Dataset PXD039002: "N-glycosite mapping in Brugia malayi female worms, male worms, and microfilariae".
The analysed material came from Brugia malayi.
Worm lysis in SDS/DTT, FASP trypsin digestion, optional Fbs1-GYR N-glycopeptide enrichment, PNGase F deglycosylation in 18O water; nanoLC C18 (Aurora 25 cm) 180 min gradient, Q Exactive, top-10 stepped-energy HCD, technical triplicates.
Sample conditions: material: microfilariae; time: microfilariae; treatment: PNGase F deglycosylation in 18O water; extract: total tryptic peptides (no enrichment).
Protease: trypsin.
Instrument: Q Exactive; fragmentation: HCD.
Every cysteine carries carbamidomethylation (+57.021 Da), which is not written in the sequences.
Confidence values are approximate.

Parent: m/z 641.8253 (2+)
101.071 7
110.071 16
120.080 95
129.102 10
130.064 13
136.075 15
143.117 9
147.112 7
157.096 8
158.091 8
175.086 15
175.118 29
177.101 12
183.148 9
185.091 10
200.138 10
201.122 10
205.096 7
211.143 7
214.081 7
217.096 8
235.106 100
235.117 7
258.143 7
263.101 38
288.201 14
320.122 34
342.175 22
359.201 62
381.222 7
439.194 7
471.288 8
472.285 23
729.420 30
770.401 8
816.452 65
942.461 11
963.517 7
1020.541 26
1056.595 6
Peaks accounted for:
- 175.118: y1
- 359.201: y3
- 472.285: y4
- 729.420: y7
- 816.452: y8
- 963.517: y9
- 1020.541: y10
- 263.101: b2
- 320.122: b3
- 158.091: y1-NH3
- 342.175: y3-NH3
- 235.106: a2
- 157.096: int. PS-CO
- 177.101: int. FG-CO
- 183.148: int. IP-CO
- 185.091: int. PS
- 205.096: int. FG
- 211.143: int. IP
- 258.143: int. SGI
- 439.194: int. FGFS
- 120.080: immonium F
Sequences that fit:
* DFGFSSGIIPSR, 99%
PTMs: none | Monoisotopic mass: 1281.6354 Da | Error: +0.5 ppm | Matched intensity: 77%